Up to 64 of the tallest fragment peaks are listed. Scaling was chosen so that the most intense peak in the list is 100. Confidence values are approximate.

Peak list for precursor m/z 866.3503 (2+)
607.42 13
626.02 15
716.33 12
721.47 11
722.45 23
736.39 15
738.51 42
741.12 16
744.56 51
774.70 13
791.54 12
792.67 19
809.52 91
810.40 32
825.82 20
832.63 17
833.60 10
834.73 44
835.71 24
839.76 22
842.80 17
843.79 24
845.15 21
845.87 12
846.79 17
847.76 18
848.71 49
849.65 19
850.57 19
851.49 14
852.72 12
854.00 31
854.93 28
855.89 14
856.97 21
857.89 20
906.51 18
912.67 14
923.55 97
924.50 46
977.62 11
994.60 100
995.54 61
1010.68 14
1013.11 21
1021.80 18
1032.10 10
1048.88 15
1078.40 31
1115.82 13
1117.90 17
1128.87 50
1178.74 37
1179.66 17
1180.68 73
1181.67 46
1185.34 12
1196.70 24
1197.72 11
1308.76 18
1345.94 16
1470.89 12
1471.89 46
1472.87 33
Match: LM(+15.99)YQWANSDDDDSR
How sure: almost certain, 99%
PTMs: oxidation on M2 | Molecular formula: C71H102N20O29S | Theoretical neutral mass: 1730.6842 Da | Precursor error: +1.0 ppm | Intensity explained: 43% | Backbone bonds with an ion: 7 of 13 | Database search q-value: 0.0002 | Measured neutral mass: 1730.686 Da | Residues whose order the peaks leave open: L1-M2, N7-S8, D10-R14
Peak labels:
607.42	y5
721.47	b5-17
722.45	y6
738.51	b5
791.54	b6-18
809.52	y7 or b6
906.51	y8-17 or b7-17
923.55	y8
924.50	y8 iso1
994.60	y9
995.54	y9 iso1
1010.68	b8
1180.68	y10
1181.67	y10 iso1
1308.76	y11
1471.89	y12
1472.87	y12 iso1

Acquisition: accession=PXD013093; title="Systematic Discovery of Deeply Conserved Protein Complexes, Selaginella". This sample is of Selaginella moellendorffii origin. Sample details: run type: fraction series; material: green tissue; extract: native protein extract, size exclusion chromatography; fraction: SEC fraction 23. Protein cleavage by trypsin. Acquisition was done on Orbitrap Fusion Lumos. Fragment m/z values are accurate only to about 0.5.